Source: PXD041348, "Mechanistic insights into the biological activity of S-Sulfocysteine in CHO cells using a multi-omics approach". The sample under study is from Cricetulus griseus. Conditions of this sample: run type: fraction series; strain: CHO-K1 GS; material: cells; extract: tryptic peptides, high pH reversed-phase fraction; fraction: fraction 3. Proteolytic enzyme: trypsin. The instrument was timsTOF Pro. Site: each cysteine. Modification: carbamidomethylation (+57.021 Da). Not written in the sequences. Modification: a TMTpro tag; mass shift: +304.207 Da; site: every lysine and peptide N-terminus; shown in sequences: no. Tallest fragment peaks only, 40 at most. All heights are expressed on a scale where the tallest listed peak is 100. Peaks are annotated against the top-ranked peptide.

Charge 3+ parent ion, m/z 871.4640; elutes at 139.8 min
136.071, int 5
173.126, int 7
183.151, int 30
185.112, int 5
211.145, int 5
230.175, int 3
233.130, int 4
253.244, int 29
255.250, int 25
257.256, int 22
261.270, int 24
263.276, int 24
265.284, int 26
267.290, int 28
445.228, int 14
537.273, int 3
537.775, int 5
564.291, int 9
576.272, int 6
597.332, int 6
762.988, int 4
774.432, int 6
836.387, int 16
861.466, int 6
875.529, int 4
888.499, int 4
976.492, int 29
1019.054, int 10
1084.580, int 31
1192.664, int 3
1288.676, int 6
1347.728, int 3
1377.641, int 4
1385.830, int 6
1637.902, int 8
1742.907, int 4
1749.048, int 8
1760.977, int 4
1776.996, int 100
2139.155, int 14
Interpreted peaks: 445.23 [y4], 576.27 [y5], 836.39 [y7], 564.29 [b3], 774.43 [b5], 861.47 [b6], 976.49 [b7], 1777.00 [b12], 1019.05 [b14^2], 1084.58 [b15^2], 183.15 [internal PL-28], 211.15 [internal PL]
Leading candidate: DSGPLSDPITGKPYMPLSE
Confidence: good
Mods: only the fixed ones; Molecular formula: C104[13C]14H188N22[15N]4O37S; Calculated monoisotopic mass: 2611.3701 Da; Precursor error: +0.0 ppm; Explained intensity: 48%; Bond coverage: 7 of 18; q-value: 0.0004; Peptide ends: one end was not made by the enzyme